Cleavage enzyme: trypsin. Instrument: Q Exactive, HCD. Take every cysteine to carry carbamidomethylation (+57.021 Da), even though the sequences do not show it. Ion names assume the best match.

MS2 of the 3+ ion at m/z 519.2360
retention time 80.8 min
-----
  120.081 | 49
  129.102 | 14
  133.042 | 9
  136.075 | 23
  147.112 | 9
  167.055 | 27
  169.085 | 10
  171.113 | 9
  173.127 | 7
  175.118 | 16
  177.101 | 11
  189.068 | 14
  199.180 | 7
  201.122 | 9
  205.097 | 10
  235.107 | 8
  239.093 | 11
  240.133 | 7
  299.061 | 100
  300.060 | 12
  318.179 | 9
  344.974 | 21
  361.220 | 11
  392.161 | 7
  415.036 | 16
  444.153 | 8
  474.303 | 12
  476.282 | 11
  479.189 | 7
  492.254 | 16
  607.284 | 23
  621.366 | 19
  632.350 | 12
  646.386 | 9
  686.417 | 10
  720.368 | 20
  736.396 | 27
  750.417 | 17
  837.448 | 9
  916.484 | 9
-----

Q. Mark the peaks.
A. imm. F = 120.081, y6 = 736.396, y5 = 621.366, y1 = 175.118, y4 = 474.303, y3 = 361.220, y7 = 837.448, a1 = 133.042, y8-H2O = 916.484, b4-H2O = 444.153

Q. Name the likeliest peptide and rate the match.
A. CETACPTDFLSVR - 99%